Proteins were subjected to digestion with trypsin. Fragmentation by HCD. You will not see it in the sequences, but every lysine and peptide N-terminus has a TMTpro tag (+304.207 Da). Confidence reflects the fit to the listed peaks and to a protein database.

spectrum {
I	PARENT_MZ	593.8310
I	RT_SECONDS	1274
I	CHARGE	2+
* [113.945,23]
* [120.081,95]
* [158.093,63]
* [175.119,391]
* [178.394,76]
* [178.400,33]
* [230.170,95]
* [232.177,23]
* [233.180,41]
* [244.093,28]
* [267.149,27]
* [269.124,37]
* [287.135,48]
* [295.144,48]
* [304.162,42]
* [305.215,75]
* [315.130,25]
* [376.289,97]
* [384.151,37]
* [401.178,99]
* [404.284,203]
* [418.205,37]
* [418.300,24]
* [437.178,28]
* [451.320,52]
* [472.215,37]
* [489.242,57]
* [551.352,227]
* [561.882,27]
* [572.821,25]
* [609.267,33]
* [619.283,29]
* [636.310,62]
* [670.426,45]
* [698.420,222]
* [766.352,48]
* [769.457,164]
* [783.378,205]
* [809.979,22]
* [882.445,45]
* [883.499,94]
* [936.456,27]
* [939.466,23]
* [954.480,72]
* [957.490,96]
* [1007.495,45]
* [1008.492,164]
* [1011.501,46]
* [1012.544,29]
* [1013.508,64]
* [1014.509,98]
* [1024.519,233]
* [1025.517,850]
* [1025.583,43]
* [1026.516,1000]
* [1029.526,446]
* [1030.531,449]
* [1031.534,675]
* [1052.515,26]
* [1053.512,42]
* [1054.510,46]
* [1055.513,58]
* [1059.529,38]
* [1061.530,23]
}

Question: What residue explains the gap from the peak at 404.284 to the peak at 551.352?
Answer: The gap comes to 147.068. The residue that fits is phenylalanine (F), residue mass 147.068.

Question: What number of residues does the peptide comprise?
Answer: It has 7 residues.

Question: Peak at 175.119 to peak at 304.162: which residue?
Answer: That is a gap of 129.043, so it matches glutamate (E) (residue mass 129.043).

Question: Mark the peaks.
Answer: y1 = 175.119 | b2 = 551.352 | b3 = 698.420 | y6 = 783.378 | b1 = 404.284 | b4 = 769.457 | y3-NH3 = 401.178 | a1 = 376.289 | F immonium = 120.081 | b5 = 883.499 | cleaved tag = 305.215 | y1-NH3 = 158.093 | y5 = 636.310 | y4 = 489.242 | y2-NH3 = 287.135 | y6-NH3 = 766.352 | a3 = 670.426 | y2 = 304.162 | y3 = 418.205 | y4-NH3 = 472.215 | b6 = 1012.544 | y5-NH3 = 619.283 | int(ANE) = 315.130

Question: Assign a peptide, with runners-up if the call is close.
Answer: VFFANER (secure, 99%)

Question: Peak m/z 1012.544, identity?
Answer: m/z 1012.544 represents b6, namely the first 6 residues (VFFANE), charge 1+.

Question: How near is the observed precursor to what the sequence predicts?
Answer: +0.6 ppm, based on a calculated m/z of 593.8306.